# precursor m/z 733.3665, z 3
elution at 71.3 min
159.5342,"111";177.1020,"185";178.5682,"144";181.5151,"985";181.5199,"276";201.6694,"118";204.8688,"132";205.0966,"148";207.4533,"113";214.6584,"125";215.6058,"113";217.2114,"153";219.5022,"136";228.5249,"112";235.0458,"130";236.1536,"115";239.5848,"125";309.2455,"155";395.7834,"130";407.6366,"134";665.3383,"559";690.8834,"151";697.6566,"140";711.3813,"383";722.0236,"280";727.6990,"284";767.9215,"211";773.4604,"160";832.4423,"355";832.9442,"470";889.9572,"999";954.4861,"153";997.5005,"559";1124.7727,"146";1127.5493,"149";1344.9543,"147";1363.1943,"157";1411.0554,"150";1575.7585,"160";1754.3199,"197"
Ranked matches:
  GFSQDELYQEVVRPFVER - 90%
Molecular formula: C99H148N26O31
Precursor mass error: -1.2 ppm
Bond coverage: 5 of 17
Protein match: Kinesin motor domain-containing protein (CHLRE_01g049650v5, A0A2K3E7Y4)
Protein positions: 35-52
Neutral mass: 2197.078 Da
Order taken from the database: G1-F2, S3-Q4, Y8-R18
Peaks accounted for:
159.5342,"111" = ?;177.1020,"185" = a2;178.5682,"144" = ?;181.5151,"985" = ?;181.5199,"276" = ?;201.6694,"118" = ?;204.8688,"132" = ?;205.0966,"148" = b2;207.4533,"113" = ?;214.6584,"125" = ?;215.6058,"113" = ?;217.2114,"153" = ?;219.5022,"136" = ?;228.5249,"112" = ?;235.0458,"130" = ?;236.1536,"115" = ?;239.5848,"125" = ?;309.2455,"155" = ?;395.7834,"130" = ?;407.6366,"134" = ?;665.3383,"559" = y16+++;690.8834,"151" = ?;697.6566,"140" = ?;711.3813,"383" = y11++;722.0236,"280" = ?;727.6990,"284" = ?;767.9215,"211" = y12++;773.4604,"160" = ?;832.4423,"355" = y13++;832.9442,"470" = y13++ isotope;889.9572,"999" = y14++;954.4861,"153" = ?;997.5005,"559" = y16++;1124.7727,"146" = ?;1127.5493,"149" = ?;1344.9543,"147" = ?;1363.1943,"157" = ?;1411.0554,"150" = ?;1575.7585,"160" = ?;1754.3199,"197" = ?

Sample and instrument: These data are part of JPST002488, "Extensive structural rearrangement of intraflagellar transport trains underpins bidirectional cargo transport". Sample species: Chlamydomonas reinhardtii. Sample conditions: strain: CC-4422 (dhc1b-3, mt+); genotype: dhc1b-3 temperature-sensitive dynein-2 heavy chain mutant; material: cilia; treatment: 34 °C for 10 hours, in situ DSSO cross-linking; medium: Tris-acetate-phosphate (TAP); extract: DSSO cross-linked peptides, size exclusion chromatography fraction; fraction: SEC C4. The digest was prepared with trypsin. Source instrument: Orbitrap Eclipse.